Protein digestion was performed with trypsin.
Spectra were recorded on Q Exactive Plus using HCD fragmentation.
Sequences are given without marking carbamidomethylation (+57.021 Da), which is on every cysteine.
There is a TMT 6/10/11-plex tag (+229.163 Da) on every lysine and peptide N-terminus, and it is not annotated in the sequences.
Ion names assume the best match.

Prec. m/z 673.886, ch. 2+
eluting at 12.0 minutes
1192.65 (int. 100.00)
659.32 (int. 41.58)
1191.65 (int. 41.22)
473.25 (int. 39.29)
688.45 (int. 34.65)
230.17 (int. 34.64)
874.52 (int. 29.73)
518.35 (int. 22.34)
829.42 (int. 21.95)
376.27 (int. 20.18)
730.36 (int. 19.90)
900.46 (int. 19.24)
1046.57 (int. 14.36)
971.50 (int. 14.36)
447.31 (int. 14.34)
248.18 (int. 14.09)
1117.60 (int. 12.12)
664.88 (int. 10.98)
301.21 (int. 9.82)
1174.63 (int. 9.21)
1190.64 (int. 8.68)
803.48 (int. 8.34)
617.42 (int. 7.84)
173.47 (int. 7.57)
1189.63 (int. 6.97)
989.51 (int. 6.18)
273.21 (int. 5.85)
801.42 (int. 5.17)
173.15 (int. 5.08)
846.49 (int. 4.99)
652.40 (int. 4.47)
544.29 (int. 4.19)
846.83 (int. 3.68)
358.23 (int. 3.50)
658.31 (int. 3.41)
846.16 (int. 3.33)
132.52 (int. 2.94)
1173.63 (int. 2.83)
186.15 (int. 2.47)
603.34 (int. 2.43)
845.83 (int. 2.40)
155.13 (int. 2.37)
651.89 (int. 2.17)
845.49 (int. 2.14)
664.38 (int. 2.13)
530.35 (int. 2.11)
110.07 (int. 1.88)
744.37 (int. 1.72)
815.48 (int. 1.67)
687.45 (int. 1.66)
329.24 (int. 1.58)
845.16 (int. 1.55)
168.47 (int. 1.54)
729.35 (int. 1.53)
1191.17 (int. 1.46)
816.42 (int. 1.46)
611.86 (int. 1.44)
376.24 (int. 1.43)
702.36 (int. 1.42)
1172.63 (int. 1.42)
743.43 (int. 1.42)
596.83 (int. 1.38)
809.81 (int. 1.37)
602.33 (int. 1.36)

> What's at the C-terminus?
K, that is, lysine.

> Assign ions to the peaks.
{"y1+ +K": 376.27, "y2+ +A": 447.31, "y3+ +A": 518.35, "y4+ +V": 617.42, "y5+ +A": 688.45, "y6+ +D": 803.48, "y7+ +A": 874.52, "y9+ +GD": 1046.57, "b1+ +A": 301.21, "b2+ +G": 358.23, "b3+ +D": 473.25, "b4+ +A": 544.29, "b5+ +D": 659.32, "b6+ +A": 730.36, "b7+ +V": 829.42, "b8+ +A": 900.46, "b9+ +A": 971.50, "a1+": 273.21, "a6+": 702.36, "a7+": 801.42, "p-H2O++": 664.88, "whole tag": 230.17}

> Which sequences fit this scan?
AGDADAVAAK
Est. probability: 99%

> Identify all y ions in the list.
y1, y2, y3, y4, y5, y6, y7 and y9.

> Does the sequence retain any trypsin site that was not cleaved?
Count: 0.

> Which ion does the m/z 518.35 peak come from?
The peak at m/z 518.35 comes from y3+, that is, the last 3 residues (AAK), charge 1+.

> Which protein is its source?
RRM domain-containing protein (CTHT_0055330, G0SBZ4, Chaetomium thermophilum), residues 135 to 144.